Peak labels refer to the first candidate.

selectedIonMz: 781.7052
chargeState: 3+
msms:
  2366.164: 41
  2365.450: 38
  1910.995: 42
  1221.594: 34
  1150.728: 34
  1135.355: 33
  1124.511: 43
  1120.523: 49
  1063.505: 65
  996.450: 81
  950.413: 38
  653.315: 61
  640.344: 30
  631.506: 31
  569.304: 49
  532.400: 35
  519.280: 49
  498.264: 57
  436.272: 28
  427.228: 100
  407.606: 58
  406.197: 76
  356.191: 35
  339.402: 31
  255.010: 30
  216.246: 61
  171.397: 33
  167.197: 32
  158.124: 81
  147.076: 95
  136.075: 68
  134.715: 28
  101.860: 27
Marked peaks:
ion	m/z
y5	653.315
y8 +EDV	996.450
y9 +Q	1124.511
b8	950.413
b9 +L	1063.505
b10 +G	1120.523
Imm-Y	136.075
Possible peptides:
#1 SDYDREALLGVQEDVDEYVK - very likely
Chemical formula: C101H155N25O39; Calculated mass: 2342.0914 Da; Precursor mass error: +1.0 ppm; Matched intensity: 25%; Cleavages seen: 6 of 19; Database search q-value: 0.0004; Precursor neutral mass: 2342.094 Da

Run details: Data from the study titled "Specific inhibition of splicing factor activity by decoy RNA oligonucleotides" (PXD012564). The biological source of the sample is Homo sapiens. Decoy RNA oligonucleotides made of tandem repeats of a splicing factor binding motif were designed to bind and inhibit RBFOX1/2, PTBP1 and SRSF1. Biotinylated decoys or a scrambled control oligonucleotide were used to pull down proteins from HEK293 nuclear extracts, in triplicate, and the bound proteins were identified by label-free proteomics. The sample: strain: HEK293; material: nuclear extract; extract: biotinylated RNA oligonucleotide pull-down. The peptides result from digestion with trypsin. Spectra from Q Exactive. Where isotope peaks gave a fragment's charge, it was converted to its singly charged m/z.